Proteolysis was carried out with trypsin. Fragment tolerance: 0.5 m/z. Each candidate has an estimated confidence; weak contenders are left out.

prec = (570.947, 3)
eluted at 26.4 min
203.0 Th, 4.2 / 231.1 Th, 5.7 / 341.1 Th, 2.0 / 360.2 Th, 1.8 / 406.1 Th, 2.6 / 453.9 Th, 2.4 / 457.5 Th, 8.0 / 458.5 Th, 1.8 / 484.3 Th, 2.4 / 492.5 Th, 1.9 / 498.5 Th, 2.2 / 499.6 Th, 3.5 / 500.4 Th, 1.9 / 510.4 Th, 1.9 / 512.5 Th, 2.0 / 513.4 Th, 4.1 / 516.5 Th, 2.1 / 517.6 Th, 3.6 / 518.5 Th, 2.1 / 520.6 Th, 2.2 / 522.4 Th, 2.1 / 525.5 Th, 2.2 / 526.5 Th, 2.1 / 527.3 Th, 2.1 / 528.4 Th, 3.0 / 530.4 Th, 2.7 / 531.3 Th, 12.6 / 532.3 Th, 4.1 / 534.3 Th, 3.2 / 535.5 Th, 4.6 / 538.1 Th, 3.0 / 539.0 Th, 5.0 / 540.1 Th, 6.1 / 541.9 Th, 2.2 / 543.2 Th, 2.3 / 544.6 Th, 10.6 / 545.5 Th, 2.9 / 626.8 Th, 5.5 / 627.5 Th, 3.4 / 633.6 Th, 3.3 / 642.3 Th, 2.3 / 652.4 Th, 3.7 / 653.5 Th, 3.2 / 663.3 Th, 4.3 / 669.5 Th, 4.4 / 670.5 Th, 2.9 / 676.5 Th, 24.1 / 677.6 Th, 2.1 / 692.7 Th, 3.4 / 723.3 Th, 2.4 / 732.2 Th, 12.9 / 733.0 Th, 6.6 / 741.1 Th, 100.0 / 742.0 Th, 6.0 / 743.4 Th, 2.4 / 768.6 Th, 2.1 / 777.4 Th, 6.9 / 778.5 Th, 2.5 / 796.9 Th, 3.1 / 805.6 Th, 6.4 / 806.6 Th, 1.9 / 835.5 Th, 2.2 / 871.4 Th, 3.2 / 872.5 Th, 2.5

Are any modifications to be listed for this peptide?
No, nothing to report.

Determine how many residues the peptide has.
Residue count: 15.

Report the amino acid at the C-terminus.
Lysine, K.

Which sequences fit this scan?
TEEVRYGVNEQASTK
Probability: 99%
Runners-up: none found

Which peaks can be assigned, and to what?
406.1 y4+, 534.3 y5+, 663.3 y6+, 777.4 y7+, 676.5 y12++, 741.1 y13++, 360.2 b3+, 835.5 b7+, 531.3 y14-H2O+++, 732.2 b13++ or y13-H2O++

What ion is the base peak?
The identity of the m/z 741.1 peak is y13++: the last 13 residues (EVRYGVNEQASTK), charge 2+.

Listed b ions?
b3 and b7.

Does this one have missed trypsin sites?
Yes, 1; the enzyme did not cut after R5.

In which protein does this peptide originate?
Rho GTPase-activating protein 21 (Arhgap21, Q6DFV3, Mus musculus), residues 294 to 308.